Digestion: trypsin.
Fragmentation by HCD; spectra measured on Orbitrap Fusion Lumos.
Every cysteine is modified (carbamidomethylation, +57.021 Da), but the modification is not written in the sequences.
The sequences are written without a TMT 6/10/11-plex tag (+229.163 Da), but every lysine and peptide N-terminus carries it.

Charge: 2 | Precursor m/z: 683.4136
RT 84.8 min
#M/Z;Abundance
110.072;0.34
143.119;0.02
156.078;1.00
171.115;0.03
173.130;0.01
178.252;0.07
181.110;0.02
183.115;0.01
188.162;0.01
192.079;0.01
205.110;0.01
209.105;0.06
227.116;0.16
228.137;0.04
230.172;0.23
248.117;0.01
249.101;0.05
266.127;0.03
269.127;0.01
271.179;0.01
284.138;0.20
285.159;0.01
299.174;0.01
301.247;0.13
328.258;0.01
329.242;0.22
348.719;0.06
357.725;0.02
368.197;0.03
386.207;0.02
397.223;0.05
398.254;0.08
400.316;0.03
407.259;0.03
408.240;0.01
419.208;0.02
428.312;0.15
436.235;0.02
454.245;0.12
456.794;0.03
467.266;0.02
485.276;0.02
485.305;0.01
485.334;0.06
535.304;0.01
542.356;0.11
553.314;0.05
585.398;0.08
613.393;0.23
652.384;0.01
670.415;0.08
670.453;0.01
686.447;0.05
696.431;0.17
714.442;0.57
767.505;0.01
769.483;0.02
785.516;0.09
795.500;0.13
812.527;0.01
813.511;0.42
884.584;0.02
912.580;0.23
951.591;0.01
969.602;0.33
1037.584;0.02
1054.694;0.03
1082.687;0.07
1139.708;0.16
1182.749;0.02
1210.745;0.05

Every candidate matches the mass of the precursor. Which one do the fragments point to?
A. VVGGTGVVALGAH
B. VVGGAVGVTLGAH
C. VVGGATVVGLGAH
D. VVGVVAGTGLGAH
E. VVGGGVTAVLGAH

Candidate C.

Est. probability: 99%
Identified fragments: H immonium at 110.072; internal-GL-CO at 143.119; y1 at 156.078; internal-GL at 171.115; y2-H2O at 209.105; y2 at 227.116; internal-GLG at 228.137; tag ion at 230.172; y3-H2O at 266.127; y3 at 284.138; internal-VGGA at 285.159; internal-GLGA at 299.174; a1 at 301.247; b1 at 329.242; y4 at 397.223; a2 at 400.316; b2 at 428.312; y5 at 454.245; b3 at 485.334; b4 at 542.356; y6 at 553.314; a5 at 585.398; b5 at 613.393; y7 at 652.384; a6 at 686.447; b6-H2O at 696.431; b6 at 714.442; a7 at 785.516; b7-H2O at 795.500; b7 at 813.511; a8 at 884.584; b8 at 912.580; b9-H2O at 951.591; b9 at 969.602; y12 at 1037.584; a10 at 1054.694; b10 at 1082.687; b11 at 1139.708; a12 at 1182.749; b12 at 1210.745